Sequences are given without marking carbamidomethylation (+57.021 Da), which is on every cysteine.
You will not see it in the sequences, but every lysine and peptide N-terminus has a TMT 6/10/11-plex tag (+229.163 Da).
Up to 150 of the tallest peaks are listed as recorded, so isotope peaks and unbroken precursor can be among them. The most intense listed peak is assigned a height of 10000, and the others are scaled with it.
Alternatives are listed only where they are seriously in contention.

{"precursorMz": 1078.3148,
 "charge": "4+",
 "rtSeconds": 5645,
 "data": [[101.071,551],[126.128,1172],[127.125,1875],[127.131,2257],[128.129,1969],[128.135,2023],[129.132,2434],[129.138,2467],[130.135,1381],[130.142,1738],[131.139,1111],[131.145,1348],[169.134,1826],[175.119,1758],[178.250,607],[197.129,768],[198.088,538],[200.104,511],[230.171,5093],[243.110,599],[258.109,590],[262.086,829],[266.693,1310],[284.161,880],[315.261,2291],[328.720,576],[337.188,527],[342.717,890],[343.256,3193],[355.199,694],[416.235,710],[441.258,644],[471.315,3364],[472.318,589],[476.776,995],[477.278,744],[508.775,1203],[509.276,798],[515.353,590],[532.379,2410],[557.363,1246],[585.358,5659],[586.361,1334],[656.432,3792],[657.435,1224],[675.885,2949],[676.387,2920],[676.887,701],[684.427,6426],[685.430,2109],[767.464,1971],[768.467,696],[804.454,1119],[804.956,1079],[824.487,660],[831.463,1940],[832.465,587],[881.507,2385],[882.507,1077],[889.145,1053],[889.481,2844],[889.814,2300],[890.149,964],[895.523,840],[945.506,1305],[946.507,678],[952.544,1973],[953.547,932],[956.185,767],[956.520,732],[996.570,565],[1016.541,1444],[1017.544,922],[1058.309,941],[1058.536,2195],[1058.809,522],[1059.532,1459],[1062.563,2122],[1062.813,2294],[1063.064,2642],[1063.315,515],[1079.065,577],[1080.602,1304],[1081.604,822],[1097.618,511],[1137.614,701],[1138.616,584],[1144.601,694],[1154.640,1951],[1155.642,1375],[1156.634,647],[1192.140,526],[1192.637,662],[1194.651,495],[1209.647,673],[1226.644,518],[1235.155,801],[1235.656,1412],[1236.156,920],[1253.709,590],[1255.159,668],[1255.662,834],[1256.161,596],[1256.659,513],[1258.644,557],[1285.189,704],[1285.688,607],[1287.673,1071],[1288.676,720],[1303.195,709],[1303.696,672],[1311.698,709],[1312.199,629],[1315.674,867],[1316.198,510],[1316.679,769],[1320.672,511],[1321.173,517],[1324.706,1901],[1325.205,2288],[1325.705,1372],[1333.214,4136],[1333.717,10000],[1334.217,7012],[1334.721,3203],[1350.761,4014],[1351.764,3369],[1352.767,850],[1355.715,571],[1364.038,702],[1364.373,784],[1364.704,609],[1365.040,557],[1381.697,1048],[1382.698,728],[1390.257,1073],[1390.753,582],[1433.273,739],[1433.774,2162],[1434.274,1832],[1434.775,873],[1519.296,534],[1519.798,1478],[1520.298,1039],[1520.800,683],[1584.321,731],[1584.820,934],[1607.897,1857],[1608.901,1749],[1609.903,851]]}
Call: IQNVM[Oxidation]NAQEGDSLPVSAFVGREDGTVPVGTTAYEKR - 99%
Chemical formula: C180[13C]8H303N49[15N]2O62S; Theoretical neutral mass: 4309.2054 Da; Explained intensity: 79%; Bond coverage: 22 of 35; Protein: Pyruvate:ferredoxin oxidoreductase (Dhaf_0054, B8FY18); Position in protein: 642-677
What each peak is: 101.071 imm(Q), 126.128 reporter, 127.125 reporter, 127.131 reporter, 128.129 reporter, 128.135 reporter, 129.132 reporter, 129.138 reporter, 130.135 reporter, 130.142 reporter, 131.139 reporter, 131.145 reporter, 169.134 int(PV-CO), 175.119 y1, 197.129 int(PV), 200.104 int(AQ), 230.171 tag ion, 243.110 int(QN), 258.109 int(QE), 262.086 int(M[Oxidation]N), 266.693 y2 2+, 284.161 int(PVS), 315.261 a1, 343.256 b1, 355.199 int(PVSA), 471.315 b2, 472.318 b2 13C, 515.353 y2-NH3, 532.379 y2, 557.363 a3, 585.358 b3, 586.361 b3 13C, 656.432 a4, 657.435 a4 13C, 675.885 y10 2+, 676.387 y10 2+ 13C, 676.887 y10 2+ 13C2, 684.427 b4, 685.430 b4 13C, 767.464 b5-CH4SO, 768.467 b5-CH4SO 13C, 804.454 y13 2+, 804.956 y13 2+ 13C, 824.487 y4, 831.463 b5, 832.465 b5 13C, 881.507 b6-CH4SO, 882.507 b6-CH4SO 13C, 889.145 y23 3+, 889.481 y23 3+ 13C, 889.814 y23 3+ 13C2, 890.149 y23 3+ 13C3, 895.523 y5, 945.506 b6, 946.507 b6 13C, 952.544 b7-CH4SO, 953.547 b7-CH4SO 13C, 996.570 y6, 1016.541 b7, 1017.544 b7 13C, 1080.602 b8-CH4SO, 1081.604 b8-CH4SO 13C, 1097.618 y7, 1137.614 y8-NH3, 1138.616 y8-NH3 13C, 1144.601 b8, 1154.640 y8, 1155.642 y8 13C, 1209.647 b9-CH4SO, 1226.644 y21-NH3 2+, 1235.155 y21 2+, 1235.656 y21 2+ 13C, 1236.156 y21 2+ 13C2, 1253.709 y9, 1324.706 y23-NH3 2+, 1325.205 y23-NH3 2+ 13C, 1325.705 y23-NH3 2+ 13C2, 1333.214 y23 2+, 1333.717 y23 2+ 13C, 1334.217 y23 2+ 13C2, 1334.721 y23 2+ 13C3, 1350.761 y10, 1351.764 y10 13C, 1352.767 y10 13C2, 1381.697 b11-CH4SO, 1382.698 b11-CH4SO 13C, 1433.273 y25 2+, 1433.774 y25 2+ 13C, 1434.274 y25 2+ 13C2, 1434.775 y25 2+ 13C3, 1519.296 y27 2+, 1519.798 y27 2+ 13C, 1520.298 y27 2+ 13C2, 1520.800 y27 2+ 13C3, 1607.897 y13, 1608.901 y13 13C, 1609.903 y13 13C2

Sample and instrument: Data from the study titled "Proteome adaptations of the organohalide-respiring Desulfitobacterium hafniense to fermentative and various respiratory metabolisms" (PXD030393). Species: Desulfitobacterium hafniense DCB-2. The sample: strain: DCB-2; material: cells; extract: OFF-Gel peptide fraction; fraction: 02. The proteins had been digested by trypsin. Mass spectrometer Orbitrap Fusion Lumos, fragmentation HCD.